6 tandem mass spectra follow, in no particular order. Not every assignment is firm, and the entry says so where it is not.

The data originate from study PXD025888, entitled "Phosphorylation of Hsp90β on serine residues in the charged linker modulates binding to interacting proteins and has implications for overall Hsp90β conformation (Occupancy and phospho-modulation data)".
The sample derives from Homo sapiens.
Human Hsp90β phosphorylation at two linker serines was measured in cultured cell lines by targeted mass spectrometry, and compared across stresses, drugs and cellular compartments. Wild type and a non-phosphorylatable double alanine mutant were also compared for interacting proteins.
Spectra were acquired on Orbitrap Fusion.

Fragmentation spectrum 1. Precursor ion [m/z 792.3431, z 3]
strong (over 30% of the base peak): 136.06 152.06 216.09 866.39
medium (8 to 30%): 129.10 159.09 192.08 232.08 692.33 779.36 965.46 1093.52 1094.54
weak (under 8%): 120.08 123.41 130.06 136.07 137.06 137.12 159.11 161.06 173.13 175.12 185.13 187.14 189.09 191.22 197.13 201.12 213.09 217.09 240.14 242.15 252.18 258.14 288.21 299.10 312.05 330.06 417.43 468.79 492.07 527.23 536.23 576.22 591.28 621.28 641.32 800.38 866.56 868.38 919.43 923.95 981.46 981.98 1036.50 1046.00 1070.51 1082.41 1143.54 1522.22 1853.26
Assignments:
y8	866.39
y9	965.46
y7	779.36
y11	1093.52
y6	692.33
immonium W	159.09
y11 13C	1094.54
y5	591.28
y20-98^2+	981.46
y20-98^2+ 13C	981.98
y10	1036.50
b10-98^2+	536.23
internal-SLG-18	240.14
y19-98^2+	923.95
y1	175.12
b9	1082.41
b12-98^2+	621.28
internal-LGA	242.15
internal-SLG	258.14
Match: WEDGS[Phospho]RDGVSLGAVSSTEEASR
Confidence in the match: 0.75
Also possible: WEDGSRDGVS[Phospho]LGAVSSTEEASR - 0.20

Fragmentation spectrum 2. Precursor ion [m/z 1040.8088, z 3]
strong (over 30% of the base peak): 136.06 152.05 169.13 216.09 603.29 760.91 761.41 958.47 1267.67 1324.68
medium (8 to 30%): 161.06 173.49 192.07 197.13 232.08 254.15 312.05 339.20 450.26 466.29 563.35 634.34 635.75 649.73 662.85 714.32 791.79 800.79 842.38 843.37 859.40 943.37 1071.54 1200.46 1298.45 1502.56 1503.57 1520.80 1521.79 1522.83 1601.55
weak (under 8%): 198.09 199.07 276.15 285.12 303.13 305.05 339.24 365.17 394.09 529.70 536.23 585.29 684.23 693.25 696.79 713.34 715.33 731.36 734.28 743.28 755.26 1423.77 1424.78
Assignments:
y5	603.29
y12	1324.68
y8	958.47
y14^2+ 13C	761.41
y11	1267.67
y14^2+	760.91
internal-PV-28	169.13
y14 13C	1521.79
internal-PVG	254.15
y9	1071.54
b7-98	714.32
y14	1520.80
y7	859.40
internal-PV	197.13
internal-PVGPV	450.26
b14-98 13C	1503.57
b11^2+	649.73
b11-98	1200.46
b9-98	943.37
y7-17	842.38
b14-98	1502.56
y11^2+	634.34
b14-18^2+	791.79
b11	1298.45
y12^2+	662.85
internal-PVGPVI	563.35
b14^2+	800.79
b7-98 13C	715.33
b3-18	285.12
b12-18^2+	684.23
y6	731.36
b2-17	199.07
y5-18	585.29
b6	755.26
y13 13C	1424.78
b12^2+	693.25
y6-18	713.34
y2	276.15
y13	1423.77
b2-18	198.09
b10-98^2+	536.23
b3	303.13
Match: SQSS[Phospho]ERGNDQESSQPVGPVIVQQPTEEK
Confidence in the match: 0.75
Also possible: SQS[Phospho]SERGNDQESSQPVGPVIVQQPTEEK - 0.20

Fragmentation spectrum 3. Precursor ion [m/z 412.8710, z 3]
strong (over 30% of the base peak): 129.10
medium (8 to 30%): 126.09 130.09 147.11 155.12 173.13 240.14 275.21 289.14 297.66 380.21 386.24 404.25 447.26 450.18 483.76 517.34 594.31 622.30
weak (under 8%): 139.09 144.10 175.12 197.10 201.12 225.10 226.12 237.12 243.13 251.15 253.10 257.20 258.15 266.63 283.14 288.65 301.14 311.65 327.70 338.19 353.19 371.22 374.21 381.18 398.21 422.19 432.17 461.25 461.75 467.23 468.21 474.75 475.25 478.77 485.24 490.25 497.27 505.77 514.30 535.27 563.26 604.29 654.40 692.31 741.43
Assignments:
y1-18	129.10
y1-17	130.09
y1	147.11
y2	275.21
b6-98	622.30
parent-98^3+	380.21
y4	517.34
y3-18	386.24
y3	404.25
b6-98^2+	311.65
y2-18	257.20
internal-SHLE	467.23
y6^2+	371.22
b5-98	485.24
b4-98	398.21
y8^2+	478.77
a2	253.10
y6	741.43
y5	654.40
y5^2+	327.70
internal-SHL	338.19
Match: S[Phospho]LTNSHLEKK
Confidence in the match: 0.90
Also possible: SLT[Phospho]NSHLEKK - 0.05

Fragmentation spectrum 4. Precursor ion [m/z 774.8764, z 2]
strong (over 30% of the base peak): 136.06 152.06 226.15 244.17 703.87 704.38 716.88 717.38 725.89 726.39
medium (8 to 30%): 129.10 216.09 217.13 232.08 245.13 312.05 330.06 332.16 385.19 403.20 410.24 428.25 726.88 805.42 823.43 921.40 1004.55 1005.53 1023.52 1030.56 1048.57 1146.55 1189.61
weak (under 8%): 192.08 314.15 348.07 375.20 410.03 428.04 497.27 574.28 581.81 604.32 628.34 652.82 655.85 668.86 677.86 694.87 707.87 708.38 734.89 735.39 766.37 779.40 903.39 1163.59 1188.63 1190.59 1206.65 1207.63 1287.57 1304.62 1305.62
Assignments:
parent-98^2+ 13C	726.39
y2	244.17
y2-18	226.15
parent-98^2+	725.89
a2	217.13
y4	428.25
y8	921.40
b3	332.16
y10	1146.55
b4-18	385.19
b10-98	1023.52
b2	245.13
y10-98	1048.57
b4	403.20
y4-18	410.24
y1-18	129.10
y8-98	823.43
parent-98^2+ 13C2	726.88
b3-18	314.15
b6	628.34
a4	375.20
parent-17^2+	766.37
y12^2+	652.82
y12-98	1206.65
b12-18	1287.57
b7-17	708.38
y12 13C	1305.62
y5-98	497.27
y12	1304.62
Match: PFSAPKPQTS[Phospho]PSPK
Confidence in the match: 0.90
Also possible: PFSAPKPQTSPS[Phospho]PK - 0.05

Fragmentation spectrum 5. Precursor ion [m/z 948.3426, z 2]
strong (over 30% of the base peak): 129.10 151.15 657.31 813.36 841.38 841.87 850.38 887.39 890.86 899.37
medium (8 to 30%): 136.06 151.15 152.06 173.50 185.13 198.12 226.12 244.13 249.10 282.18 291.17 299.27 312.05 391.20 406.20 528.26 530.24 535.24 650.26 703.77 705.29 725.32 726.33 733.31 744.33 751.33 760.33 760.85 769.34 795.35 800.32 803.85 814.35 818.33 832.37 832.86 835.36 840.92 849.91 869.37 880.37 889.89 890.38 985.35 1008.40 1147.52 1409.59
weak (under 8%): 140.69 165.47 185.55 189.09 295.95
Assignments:
b7-98	813.36
parent-98^2+	899.37
b5	657.31
y9-98	887.39
b4	528.26
y3	291.17
b3	391.20
y5	535.24
y7-98	733.31
b6-18	726.33
y4	406.20
y6	650.26
b6	744.33
b8	1008.40
b14-98^2+	818.33
b7-98 13C	814.35
y9	985.35
Match: KFDHESS[Phospho]PGT[Phospho]DEDKSG
Confidence in the match: 0.95
Also possible: KFDHES[Phospho]SPGT[Phospho]DEDKSG - 0.05

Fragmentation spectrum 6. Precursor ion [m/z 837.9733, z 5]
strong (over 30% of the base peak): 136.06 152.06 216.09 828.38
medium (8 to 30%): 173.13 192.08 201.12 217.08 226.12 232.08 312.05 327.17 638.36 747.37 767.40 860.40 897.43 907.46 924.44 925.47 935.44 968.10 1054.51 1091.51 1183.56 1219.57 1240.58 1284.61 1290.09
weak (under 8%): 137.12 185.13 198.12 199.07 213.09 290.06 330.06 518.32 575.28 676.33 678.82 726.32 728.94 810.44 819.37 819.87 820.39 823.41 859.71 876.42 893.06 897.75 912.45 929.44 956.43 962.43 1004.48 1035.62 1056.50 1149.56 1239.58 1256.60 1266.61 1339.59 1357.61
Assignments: no assignments
Match: no reliable match